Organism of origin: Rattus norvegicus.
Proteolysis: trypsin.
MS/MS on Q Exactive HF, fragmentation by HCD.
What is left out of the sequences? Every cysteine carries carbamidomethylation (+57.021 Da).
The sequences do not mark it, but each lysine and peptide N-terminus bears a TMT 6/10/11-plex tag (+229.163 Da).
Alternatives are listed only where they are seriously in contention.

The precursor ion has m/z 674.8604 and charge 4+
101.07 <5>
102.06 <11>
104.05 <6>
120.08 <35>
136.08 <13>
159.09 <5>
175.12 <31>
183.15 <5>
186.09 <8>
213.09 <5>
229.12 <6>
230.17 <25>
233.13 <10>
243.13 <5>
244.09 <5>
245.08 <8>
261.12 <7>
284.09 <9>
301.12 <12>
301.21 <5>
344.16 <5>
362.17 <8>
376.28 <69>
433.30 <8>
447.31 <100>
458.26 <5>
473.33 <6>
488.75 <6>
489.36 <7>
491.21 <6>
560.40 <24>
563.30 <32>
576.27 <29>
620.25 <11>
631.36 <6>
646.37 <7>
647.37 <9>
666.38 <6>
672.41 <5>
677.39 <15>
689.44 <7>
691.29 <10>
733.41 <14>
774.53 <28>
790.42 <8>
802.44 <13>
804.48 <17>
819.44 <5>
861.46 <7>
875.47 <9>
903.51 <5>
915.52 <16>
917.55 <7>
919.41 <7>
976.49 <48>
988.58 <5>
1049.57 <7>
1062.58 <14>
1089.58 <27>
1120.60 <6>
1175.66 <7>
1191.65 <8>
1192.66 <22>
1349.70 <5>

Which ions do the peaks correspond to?
376.28 is y1, 447.31 is y2, 560.40 is y3, 689.44 is y4, 804.48 is y5, 917.55 is y6, 988.58 is y7, 563.30 is b3, 733.41 is b5, 861.46 is b6, 976.49 is b7, 1089.58 is b8, 1349.70 is b10, 672.41 is y4-NH3, 186.09 is GQ internal, 229.12 is DL internal, 233.13 is PY-CO internal, 243.13 is EI internal, 244.09 is QD internal, 245.08 is DE internal, 261.12 is PY internal, 301.12 is GQD internal, 344.16 is PYT-H2O internal, 362.17 is PYT internal, 491.21 is PYTE internal, 620.25 is PYTEE internal, 691.29 is PYTEEA internal, 101.07 is Q immonium, 102.06 is E immonium, 120.08 is F immonium, 136.08 is Y immonium, 230.17 is cleaved tag

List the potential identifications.
DAFLGQDLPYTEEALDEIAK
Certainty: very strong

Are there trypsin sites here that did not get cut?
There are none.